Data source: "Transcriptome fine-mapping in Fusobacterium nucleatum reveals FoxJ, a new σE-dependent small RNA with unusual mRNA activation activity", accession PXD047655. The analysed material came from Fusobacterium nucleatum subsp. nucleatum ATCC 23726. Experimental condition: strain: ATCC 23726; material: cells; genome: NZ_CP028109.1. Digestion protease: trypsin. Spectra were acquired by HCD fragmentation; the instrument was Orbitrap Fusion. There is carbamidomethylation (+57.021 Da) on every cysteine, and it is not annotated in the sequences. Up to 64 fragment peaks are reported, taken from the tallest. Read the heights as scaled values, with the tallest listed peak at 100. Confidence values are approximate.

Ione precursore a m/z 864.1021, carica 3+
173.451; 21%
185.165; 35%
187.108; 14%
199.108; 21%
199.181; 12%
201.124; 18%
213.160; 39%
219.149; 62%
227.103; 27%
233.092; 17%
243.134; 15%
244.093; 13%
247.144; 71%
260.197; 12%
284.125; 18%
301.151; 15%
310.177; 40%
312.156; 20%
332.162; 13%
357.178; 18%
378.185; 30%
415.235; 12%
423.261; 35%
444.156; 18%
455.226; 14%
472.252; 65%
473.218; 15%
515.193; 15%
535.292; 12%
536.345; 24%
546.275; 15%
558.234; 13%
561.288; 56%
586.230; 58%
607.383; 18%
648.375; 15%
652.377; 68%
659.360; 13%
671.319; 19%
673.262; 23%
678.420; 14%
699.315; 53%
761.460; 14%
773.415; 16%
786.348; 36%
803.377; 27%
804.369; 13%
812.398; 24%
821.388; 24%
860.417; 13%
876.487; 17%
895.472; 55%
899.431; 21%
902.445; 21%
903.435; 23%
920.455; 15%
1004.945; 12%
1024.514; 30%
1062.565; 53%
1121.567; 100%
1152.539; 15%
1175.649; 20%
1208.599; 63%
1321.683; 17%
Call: VFMLENSVYSVISPEGCAAILYK, 0.99
PTMs: only the fixed ones | Chemical formula: C118H184N26O35S2 | Matched intensity: 62% | Bonds covered: 14 of 22 | Source protein: Acetyl-coenzyme A carboxylase carboxyl transferase subunit alpha (accA, Q8RG99) | Residues: 209-231 | Taxon: Fusobacterium nucleatum | Measured neutral mass: 2589.284 Da | Order not fixed by the main ion series: V1-F2, L4-S7, Y9-V11, G16-C17, Y22-K23
What each peak is:
185.165	int VI-CO
187.108	int SV
199.108	int PE-CO
201.124	int IS
213.160	int VI
219.149	a2+
227.103	int PE
243.134	int LE
244.093	int EN
247.144	b2+
284.125	int PEG
301.151	int NSV
310.177	y2+
357.178	int LEN
378.185	b3+
423.261	y3+
444.156	int PEGC
515.193	int PEGCA
536.345	y4+
561.288	y10++
586.230	int PEGCAA
607.383	y5+
678.420	y6+
803.377	b7-H2O+
804.369	b7-NH3+
821.388	b7+
895.472	y8+
902.445	b8-H2O+
903.435	b8-NH3+
920.455	b8+
1024.514	y9+
1121.567	y10+
1152.539	b10-H2O+
1208.599	y11+
1321.683	y12+